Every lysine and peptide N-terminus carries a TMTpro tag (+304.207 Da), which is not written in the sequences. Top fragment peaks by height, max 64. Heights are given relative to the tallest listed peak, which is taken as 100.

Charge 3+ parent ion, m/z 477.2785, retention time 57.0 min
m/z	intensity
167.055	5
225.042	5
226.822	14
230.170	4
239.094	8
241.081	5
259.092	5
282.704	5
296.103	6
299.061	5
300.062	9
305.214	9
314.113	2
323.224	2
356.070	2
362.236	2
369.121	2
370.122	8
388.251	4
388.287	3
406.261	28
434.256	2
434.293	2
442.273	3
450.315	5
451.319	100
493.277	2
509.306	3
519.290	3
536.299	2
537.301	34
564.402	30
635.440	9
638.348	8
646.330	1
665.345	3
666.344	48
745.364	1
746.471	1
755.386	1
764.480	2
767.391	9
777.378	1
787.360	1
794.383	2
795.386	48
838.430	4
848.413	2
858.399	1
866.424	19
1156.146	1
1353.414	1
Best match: TMEEALK
Estimated confidence: firm
Mods: only the fixed ones | Elemental formula: C50[13C]14H110N10[15N]4O19S | Theoretical neutral mass: 1428.8143 Da | Explained intensity: 77% | Bonds covered: 6 of 6 | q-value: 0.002 | Neutral mass: 1428.814 Da | Order not fixed by the main ion series: none
Labelled peaks: EE-H2O internal (241.081); EE internal (259.092); y2^2 (282.704); tag ion (305.214); b1 (406.261); y1-NH3 (434.293); y1 (451.319); a2 (509.306); b2-H2O (519.290); b2 (537.301); y2 (564.402); y3 (635.440); a3 (638.348); b3 (666.344); y4-H2O (746.471); y4 (764.480); a4 (767.391); b4-H2O (777.378); b4 (795.386); a5 (838.430); b5-H2O (848.413); b5 (866.424)

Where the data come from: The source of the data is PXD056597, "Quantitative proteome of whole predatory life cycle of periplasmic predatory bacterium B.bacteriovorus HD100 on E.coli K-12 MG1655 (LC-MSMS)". This one is from Bdellovibrio bacteriovorus HD100. Protease used: trypsin. Mass spectrometer: Orbitrap Fusion Lumos.